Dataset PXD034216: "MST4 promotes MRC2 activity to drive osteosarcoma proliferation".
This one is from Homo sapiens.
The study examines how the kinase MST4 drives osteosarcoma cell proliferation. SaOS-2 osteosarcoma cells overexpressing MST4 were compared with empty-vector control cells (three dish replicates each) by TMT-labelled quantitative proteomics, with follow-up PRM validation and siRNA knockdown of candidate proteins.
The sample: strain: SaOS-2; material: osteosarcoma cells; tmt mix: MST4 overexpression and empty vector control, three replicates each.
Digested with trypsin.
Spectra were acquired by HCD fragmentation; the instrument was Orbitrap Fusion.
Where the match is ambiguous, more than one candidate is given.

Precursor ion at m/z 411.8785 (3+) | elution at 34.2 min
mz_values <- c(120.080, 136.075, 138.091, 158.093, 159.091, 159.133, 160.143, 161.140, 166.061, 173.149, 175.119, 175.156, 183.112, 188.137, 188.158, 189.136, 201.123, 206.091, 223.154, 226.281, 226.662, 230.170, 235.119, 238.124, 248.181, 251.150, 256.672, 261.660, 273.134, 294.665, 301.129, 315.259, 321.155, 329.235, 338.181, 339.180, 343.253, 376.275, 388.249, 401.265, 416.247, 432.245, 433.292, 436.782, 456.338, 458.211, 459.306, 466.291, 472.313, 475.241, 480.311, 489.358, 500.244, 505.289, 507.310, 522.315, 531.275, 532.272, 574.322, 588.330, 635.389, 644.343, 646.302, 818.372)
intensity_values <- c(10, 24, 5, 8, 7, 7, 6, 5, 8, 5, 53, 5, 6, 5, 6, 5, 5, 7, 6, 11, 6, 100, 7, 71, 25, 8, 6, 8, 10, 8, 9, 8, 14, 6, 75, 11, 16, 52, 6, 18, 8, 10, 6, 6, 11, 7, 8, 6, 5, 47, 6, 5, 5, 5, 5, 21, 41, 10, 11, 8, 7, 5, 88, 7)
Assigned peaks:
175.119 y1
338.181 y2
475.241 y3
238.124 y3^2
588.330 y4
294.665 y4^2
818.372 y6
416.247 b1
531.275 b2
646.302 b3
158.093 y1-NH3
321.155 y2-NH3
458.211 y3-NH3
223.154 internal-LH-CO
251.150 internal-LH
273.134 internal-HY-CO
301.129 internal-HY
136.075 imm. Y
159.091 imm. W
230.170 tag ion
Possible sequences: {"[+229.1629]-WDDLHYR": 0.99}
Modifications: a TMT 6/10/11-plex tag on the N-terminus; Elemental formula: C54[13C]4H81N14[15N]O15; Calculated monoisotopic mass: 1232.6141 Da; Precursor error: -0.4 ppm; Bond coverage: 6 of 6; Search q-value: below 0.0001; Protein: Phospholipase D2 (PLD2, O14939); Protein positions: 465-471; Taxon: Homo sapiens; Measured neutral mass: 1232.614 Da